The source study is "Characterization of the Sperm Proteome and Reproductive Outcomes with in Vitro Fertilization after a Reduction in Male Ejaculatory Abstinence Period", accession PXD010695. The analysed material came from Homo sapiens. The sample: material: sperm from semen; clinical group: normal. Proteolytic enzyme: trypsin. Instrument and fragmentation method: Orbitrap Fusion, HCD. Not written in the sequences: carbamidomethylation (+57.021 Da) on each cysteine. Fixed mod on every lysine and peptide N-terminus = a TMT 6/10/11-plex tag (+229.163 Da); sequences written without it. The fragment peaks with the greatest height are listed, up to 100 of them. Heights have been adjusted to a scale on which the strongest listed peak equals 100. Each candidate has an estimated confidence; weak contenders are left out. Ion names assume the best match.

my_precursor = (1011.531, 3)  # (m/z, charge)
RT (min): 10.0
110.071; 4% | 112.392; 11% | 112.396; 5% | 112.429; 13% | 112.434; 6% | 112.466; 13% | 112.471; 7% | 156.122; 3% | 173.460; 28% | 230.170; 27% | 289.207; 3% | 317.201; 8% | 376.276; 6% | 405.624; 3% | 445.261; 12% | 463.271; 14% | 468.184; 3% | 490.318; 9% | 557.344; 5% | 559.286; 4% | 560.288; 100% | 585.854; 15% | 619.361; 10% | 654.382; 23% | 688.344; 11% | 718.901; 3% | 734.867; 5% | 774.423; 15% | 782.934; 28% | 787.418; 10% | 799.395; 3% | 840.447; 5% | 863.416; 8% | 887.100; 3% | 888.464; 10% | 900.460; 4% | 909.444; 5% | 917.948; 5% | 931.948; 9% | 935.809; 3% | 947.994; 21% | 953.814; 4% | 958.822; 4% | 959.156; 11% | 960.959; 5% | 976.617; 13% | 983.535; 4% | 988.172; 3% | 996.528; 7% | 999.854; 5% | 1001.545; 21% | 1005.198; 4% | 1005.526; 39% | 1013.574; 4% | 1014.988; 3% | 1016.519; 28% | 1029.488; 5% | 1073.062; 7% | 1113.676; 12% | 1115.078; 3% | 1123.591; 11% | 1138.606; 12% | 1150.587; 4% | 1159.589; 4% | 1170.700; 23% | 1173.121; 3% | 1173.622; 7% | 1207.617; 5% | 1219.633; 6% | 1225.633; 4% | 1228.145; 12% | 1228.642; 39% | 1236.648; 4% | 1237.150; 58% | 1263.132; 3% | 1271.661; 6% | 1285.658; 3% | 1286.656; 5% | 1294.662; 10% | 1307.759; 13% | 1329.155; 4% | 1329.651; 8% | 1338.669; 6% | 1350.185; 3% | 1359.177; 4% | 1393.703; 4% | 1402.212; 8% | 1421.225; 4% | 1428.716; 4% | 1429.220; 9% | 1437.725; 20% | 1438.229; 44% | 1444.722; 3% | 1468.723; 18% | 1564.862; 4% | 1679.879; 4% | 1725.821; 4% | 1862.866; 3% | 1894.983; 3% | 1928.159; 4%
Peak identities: b3 560.288, y17^2+ 1237.150, y17-NH3^2+ 1228.642, parent-H2O^3+ 1005.526, y9^2+ 782.934, y13^2+ 1016.519, whole tag 230.170, y7^2+ 654.382, y6 1170.700, b7 1001.545, y12^2+ 947.994, b11 1468.723, y6^2+ 585.854, y9-NH3^2+ 774.423, y4 976.617, y7 1307.759, y5 1113.676, b8 1138.606, b2 445.261, y17-H2O^2+ 1228.145, y15^2+ 1123.591, b4 688.344, y3 619.361, b6 888.464, y18^2+ 1294.662, b5 787.418, b14^2+ 931.948, y2 490.318, b13^2+ 863.416, b19^2+ iso1 1329.651, b1 317.201, y16^2+ iso1 1173.622, y14^2+ 1073.062, y1 376.276, b17^2+ 1207.617, y10^2+ 840.447, y5^2+ 557.344, b11^2+ 734.867, b7-H2O 983.535, y9 1564.862, y10 1679.879, b13 1725.821, b9 1225.633, Imm-H 110.071, b19^2+ 1329.155, b14 1862.866, y16^2+ 1173.121, y19-NH3^2+ 1350.185, a1 289.207, b18-H2O^2+ 1263.132, int(HSQD) 468.184, y8^2+ 718.901, y15-NH3^2+ 1115.078, y12 1894.983, y18-H2O^2+ 1285.658
Putative IDs:
1. SQN[Deamidated]QVTIHSQDQEHGHKENK [99%]
Modified residues: deamidation on N3
Matched intensity: 69%
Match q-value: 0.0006
Precursor neutral mass: 3031.571 Da
Residues the ladder does not order: none